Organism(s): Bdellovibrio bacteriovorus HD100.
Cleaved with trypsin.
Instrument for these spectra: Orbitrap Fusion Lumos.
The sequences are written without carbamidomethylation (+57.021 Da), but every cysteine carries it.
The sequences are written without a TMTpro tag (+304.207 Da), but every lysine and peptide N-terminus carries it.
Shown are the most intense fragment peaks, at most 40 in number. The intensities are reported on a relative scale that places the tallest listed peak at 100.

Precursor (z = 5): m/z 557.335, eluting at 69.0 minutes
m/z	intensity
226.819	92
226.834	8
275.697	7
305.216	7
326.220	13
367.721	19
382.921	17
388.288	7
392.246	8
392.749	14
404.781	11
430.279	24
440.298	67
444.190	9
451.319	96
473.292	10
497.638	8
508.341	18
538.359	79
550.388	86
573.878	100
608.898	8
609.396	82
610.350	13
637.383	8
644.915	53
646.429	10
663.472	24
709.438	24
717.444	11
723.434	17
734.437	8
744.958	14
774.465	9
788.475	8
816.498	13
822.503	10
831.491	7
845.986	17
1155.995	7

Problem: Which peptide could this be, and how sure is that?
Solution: AKAPVAAAEASDATSGLIVK
Confidence: 99%
Other contenders: -

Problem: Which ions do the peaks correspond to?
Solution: 451.319 -> y1; 550.388 -> y2; 275.697 -> y2(2+); 663.472 -> y3; 404.781 -> b2(2+); 440.298 -> b3(2+); 538.359 -> b5(2+); 573.878 -> b6(2+); 609.396 -> b7(2+); 644.915 -> b8(2+); 709.438 -> b9(2+); 744.958 -> b10(2+); 788.475 -> b11(2+); 845.986 -> b12(2+); 305.216 -> tag ion

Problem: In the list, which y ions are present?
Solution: y1, y2 and y3.

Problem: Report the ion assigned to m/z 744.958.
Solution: Peak m/z 744.958 -> b10(2+): the first 10 residues (AKAPVAAAEA), charge 2+.

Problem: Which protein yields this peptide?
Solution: Outer membrane protein assembly factor BamA (Bd1493, Q6MMX9), residues 32 to 51.

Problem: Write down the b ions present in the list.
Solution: b2, b3, b5, b6, b7, b8, b9, b10, b11 and b12.